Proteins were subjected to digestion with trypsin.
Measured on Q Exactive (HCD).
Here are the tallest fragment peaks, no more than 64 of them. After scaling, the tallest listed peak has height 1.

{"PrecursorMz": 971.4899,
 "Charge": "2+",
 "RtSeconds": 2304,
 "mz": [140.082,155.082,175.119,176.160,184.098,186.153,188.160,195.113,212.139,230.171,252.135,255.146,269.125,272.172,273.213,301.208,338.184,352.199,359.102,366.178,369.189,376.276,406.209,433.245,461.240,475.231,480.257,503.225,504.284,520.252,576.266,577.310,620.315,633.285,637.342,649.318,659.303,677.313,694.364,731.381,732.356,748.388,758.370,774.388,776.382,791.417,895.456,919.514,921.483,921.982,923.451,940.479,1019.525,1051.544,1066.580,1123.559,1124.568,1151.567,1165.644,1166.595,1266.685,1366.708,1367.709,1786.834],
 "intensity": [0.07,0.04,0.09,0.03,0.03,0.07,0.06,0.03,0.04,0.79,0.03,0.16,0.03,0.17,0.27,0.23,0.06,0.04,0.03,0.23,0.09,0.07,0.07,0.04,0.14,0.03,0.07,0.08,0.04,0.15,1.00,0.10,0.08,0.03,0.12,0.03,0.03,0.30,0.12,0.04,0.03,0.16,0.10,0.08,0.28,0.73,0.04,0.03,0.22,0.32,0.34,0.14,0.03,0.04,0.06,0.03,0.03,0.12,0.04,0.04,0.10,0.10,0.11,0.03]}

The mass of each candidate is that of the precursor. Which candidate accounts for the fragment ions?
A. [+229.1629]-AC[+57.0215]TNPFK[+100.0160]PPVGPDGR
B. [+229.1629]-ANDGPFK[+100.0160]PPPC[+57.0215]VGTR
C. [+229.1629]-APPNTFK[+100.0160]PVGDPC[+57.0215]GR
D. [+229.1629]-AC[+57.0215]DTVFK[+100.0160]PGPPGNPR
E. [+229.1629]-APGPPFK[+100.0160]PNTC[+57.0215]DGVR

It's D: [+229.1629]-AC[+57.0215]DTVFK[+100.0160]PGPPGNPR.

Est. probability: 90%
Identified fragments: 155.082 is internal-PG; 175.119 is y1; 195.113 is internal-PP; 230.171 is cleaved tag; 252.135 is internal-PGP; 255.146 is y2-NH3; 269.125 is internal-PGN; 272.172 is y2; 273.213 is a1; 301.208 is b1; 366.178 is internal-PPGN; 369.189 is y3-NH3; 406.209 is internal-PGPPG; 433.245 is a2; 461.240 is b2; 520.252 is internal-PGPPGN; 576.266 is b3; 620.315 is y6-NH3; 637.342 is y6; 649.318 is a4; 659.303 is b4-H2O; 677.313 is b4; 694.364 is y7; 748.388 is a5; 758.370 is b5-H2O; 774.388 is y8-NH3; 776.382 is b5; 791.417 is y8; 895.456 is a6; 923.451 is b6; 1019.525 is y9; 1123.559 is a7; 1124.568 is a7 iso1; 1151.567 is b7; 1166.595 is y10; 1366.708 is y12; 1367.709 is y12 iso1